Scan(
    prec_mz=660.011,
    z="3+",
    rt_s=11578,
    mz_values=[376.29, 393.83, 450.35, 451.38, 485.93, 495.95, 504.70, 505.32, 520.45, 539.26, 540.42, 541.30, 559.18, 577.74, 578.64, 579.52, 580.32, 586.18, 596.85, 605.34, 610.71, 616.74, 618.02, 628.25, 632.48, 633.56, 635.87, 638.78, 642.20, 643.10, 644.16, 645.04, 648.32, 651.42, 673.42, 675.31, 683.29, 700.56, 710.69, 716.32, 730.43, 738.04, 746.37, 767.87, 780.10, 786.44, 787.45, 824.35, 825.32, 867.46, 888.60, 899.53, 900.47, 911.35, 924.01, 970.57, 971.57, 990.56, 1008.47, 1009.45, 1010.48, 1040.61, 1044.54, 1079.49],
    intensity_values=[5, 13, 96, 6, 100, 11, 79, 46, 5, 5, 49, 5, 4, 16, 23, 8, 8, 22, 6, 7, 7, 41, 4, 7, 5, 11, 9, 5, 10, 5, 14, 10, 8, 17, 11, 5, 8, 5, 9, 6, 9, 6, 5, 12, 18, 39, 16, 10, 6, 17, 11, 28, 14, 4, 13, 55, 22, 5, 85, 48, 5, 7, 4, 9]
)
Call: [TMT6plex]-NTLDLIAPSPADAQHW
Assignment confidence: 99%
PTMs: a TMT 6/10/11-plex tag on the N-terminus | Theoretical neutral mass: 1977.0159 Da | Matched intensity: 63% | Bond coverage: 7 of 15 | Protein: 1-phosphatidylinositol 4,5-bisphosphate phosphodiesterase delta-1 (Plcd1, P10688) | Position in protein: 106-121 | Measured neutral mass: 1977.011 Da | Cleavage: one end was not made by the enzyme
Labelled peaks: 393.83 b5++ | 450.35 b6++ | 485.93 b7++ | 504.70 y9++ | 540.42 y10++ | 577.74 b9++ | 596.85 y11++ | 673.42 b4 | 710.69 y13++ or b12-H2O++ | 767.87 y14++ | 786.44 b5 | 787.45 b5 iso1 | 824.35 y7 | 825.32 y7 iso1 | 899.53 b6 | 900.47 b6 iso1 | 911.35 y8 | 970.57 b7 | 971.57 b7 iso1 | 1008.47 y9 | 1009.45 y9 iso1 | 1079.49 y10

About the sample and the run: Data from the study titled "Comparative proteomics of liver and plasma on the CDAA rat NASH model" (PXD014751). The sample derives from Rattus norvegicus. Sample conditions: strain: Han Wistar (RjHan:WI); time: 12 weeks on diet; diet: CDAA and CSAA animals mixed in one TMT plex. The protease here was trypsin. Note that the data were acquired on Orbitrap Fusion Lumos with CID fragmentation. The fragment scans are low resolution (about ±0.5 m/z).